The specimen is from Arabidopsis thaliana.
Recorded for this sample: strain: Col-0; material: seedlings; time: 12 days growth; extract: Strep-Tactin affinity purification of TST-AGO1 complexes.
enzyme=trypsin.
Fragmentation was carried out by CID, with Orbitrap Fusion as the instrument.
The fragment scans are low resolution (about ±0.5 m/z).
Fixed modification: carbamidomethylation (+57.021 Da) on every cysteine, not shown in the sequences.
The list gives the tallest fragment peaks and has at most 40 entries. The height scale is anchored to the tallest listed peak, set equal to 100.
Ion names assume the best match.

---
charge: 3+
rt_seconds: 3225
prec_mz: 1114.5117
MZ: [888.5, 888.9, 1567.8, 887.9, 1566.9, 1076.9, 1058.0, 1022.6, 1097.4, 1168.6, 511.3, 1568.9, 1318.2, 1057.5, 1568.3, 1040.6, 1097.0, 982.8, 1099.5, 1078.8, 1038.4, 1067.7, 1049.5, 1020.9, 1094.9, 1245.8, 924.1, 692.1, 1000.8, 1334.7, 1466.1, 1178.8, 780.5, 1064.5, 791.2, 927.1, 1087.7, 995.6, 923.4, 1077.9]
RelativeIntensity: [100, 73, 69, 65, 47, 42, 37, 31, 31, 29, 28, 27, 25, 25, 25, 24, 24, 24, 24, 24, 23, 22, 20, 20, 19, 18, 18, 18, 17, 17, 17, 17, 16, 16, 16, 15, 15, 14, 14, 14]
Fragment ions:
m/z 511.3: y11++
m/z 791.2: y18++
m/z 887.9: y20++
m/z 923.4: y21++
m/z 1022.6: b20++
m/z 1567.8: b14
Proposed sequence: AIYEQYGEEGLNQ(+0.98)APPPGAGGGYPGGSDAGASFR (prob. 0.15) / AIYEQ(+0.98)YGEEGLNQAPPPGAGGGYPGGSDAGASFR (prob. 0.10) / AIYEQYGEEGLN(+0.98)QAPPPGAGGGYPGGSDAGASFR (prob. 0.10)
Localization is not certain.
Neutral mass: 3340.513 Da